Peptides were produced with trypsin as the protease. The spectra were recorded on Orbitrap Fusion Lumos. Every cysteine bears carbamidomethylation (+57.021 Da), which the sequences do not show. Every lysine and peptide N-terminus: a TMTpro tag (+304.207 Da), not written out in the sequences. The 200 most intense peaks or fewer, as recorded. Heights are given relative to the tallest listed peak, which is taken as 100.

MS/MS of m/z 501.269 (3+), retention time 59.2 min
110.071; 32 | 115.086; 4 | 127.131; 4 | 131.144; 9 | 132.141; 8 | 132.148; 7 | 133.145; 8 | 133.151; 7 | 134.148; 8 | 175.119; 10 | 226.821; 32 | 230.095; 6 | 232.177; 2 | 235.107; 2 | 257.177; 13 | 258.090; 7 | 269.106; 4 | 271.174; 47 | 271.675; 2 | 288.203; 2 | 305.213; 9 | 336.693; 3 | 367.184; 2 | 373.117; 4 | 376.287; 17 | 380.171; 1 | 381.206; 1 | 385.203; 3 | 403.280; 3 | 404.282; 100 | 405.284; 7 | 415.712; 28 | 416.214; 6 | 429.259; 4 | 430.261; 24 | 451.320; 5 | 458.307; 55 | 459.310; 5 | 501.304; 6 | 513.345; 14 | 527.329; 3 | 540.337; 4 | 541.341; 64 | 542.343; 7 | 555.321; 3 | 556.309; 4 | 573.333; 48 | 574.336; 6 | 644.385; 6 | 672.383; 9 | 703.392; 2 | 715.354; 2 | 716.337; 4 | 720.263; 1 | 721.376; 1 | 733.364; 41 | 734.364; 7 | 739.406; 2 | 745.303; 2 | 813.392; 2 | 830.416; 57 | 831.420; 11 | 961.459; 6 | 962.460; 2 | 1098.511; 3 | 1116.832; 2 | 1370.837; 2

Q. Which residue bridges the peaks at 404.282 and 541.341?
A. The spacing of 137.059 matches histidine (H), whose residue mass is 137.059.

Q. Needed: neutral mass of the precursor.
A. Applying (m/z − 1.00728) × 3 yields 1500.785 Da.

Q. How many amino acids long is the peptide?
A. 10 residues long.

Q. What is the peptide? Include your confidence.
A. {"VHMPCN[+0.9840]GILR": "99%"}

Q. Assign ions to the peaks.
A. 110.071 [immonium H], 127.131 [reporter], 131.144 [reporter], 132.141 [reporter], 132.148 [reporter], 133.145 [reporter], 133.151 [reporter], 134.148 [reporter], 175.119 [y1], 230.095 [int PC-CO], 258.090 [int PC], 269.106 [int HM], 271.174 [b2++], 271.675 [b2++ M+1], 288.203 [y2], 305.213 [intact tag], 336.693 [b3++], 367.184 [y6++], 373.117 [int PCN[+0.9840]], 376.287 [a1], 404.282 [b1], 405.284 [b1 M+1], 415.712 [y7++], 416.214 [y7++ M+1], 458.307 [y4], 459.310 [y4 M+1], 513.345 [a2], 541.341 [b2], 542.343 [b2 M+1], 556.309 [y5-NH3], 573.333 [y5], 574.336 [y5 M+1], 644.385 [a3], 672.383 [b3], 716.337 [y6-NH3], 733.364 [y6], 734.364 [y6 M+1], 813.392 [y7-NH3], 830.416 [y7], 831.420 [y7 M+1], 961.459 [y8], 962.460 [y8 M+1], 1098.511 [y9]

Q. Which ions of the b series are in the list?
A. b1, b2 and b3.